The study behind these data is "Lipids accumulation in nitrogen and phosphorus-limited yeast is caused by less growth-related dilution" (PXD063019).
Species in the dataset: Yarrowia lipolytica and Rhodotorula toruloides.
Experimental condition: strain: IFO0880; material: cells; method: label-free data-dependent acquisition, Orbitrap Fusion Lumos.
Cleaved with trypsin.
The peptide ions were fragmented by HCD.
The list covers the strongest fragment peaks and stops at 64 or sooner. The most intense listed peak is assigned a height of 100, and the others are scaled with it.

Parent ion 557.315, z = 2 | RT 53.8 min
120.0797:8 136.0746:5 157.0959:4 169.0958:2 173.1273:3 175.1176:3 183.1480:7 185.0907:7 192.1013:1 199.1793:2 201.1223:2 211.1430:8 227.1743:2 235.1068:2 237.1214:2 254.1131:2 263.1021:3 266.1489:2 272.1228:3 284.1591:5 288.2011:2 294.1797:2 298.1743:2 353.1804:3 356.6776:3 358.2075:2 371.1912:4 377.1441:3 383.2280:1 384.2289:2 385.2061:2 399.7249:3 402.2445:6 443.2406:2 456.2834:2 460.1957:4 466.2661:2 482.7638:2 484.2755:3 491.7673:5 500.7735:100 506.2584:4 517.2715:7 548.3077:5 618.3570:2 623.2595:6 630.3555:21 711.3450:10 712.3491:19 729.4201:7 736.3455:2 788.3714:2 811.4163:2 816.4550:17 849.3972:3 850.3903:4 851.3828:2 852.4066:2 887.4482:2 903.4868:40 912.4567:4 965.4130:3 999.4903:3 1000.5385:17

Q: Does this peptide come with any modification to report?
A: No, none.

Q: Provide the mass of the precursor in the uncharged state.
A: Neutral mass: 1112.615 Da; formula: (m/z − 1.00728) × 2.

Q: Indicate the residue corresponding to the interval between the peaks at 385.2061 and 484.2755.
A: The distance between the peaks is 99.0694, which fits the residue mass of valine (V), 99.0684.

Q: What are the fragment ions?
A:
ion	m/z
internal PS-CO	157.10
y1	175.12
a2	183.15
internal PS	185.09
b2	211.14
internal PSS-H2O	254.11
internal PSS	272.12
y2	288.20
b3	298.17
internal PSSV	371.19
b4	385.21
y7-H2O 2+	399.72
y3	402.24
y8-H2O 2+	443.24
a5	456.28
b5-H2O	466.27
b5	484.28
y9-H2O 2+	491.77
y9 2+	500.77
y4	517.27
parent-H2O 2+	548.31
y5	630.36
y6	729.42
y7	816.46
y8	903.49
y9	1000.54

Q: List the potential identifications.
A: IPSSVIDNLR [secure, 99%]